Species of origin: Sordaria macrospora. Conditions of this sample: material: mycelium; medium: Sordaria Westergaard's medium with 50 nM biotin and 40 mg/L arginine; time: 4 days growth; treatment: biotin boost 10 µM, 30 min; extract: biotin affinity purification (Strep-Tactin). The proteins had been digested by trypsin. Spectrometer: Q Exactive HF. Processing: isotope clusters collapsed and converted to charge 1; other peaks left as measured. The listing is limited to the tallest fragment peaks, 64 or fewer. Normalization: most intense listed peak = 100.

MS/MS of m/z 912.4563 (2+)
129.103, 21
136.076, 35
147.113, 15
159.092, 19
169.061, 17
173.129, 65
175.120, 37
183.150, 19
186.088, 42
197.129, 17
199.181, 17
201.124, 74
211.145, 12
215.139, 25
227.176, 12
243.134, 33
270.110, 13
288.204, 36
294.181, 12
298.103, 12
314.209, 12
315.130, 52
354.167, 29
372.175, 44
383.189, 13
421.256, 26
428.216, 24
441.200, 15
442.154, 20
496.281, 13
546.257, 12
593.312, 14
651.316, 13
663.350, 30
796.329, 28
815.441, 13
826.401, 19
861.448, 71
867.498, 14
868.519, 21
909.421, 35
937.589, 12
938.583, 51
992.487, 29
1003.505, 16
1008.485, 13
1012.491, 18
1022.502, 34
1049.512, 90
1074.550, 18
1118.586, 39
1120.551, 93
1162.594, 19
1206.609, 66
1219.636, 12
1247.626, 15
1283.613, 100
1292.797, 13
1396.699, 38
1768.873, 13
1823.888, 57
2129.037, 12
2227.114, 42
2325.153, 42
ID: GQELLYAGMPIS(fo)DVFR [probable, 85%]; or another sequence or form [unlikely, 15%]
PTMs: formylation on S12; Calculated monoisotopic mass: 1822.8924 Da; Share of listed intensity explained: 37%; From protein: ATP citrate synthase (acl1, A0A8S8ZNB4); Position in protein: 409-424; Stretches of unproven order: G1-Q2, P10-I11, S12-D13, V14-F15
Labelled peaks:
| m/z | ion |
|---|---|
| 175.120 | y1 |
| 421.256 | y3 |
| 651.316 | y5 |
| 861.448 | y7 |
| 992.487 | y8 |
| 1049.512 | y9 |
| 1120.551 | y10 |
| 1283.613 | y11 |
| 1396.699 | y12 |
| 186.088 | b2 |
| 315.130 | b3 |
| 428.216 | b4 |
| 169.061 | b2-NH3 |
| 298.103 | b3-NH3 |
| 441.200 | PIS(fo)D internal |
| 136.076 | Y immonium |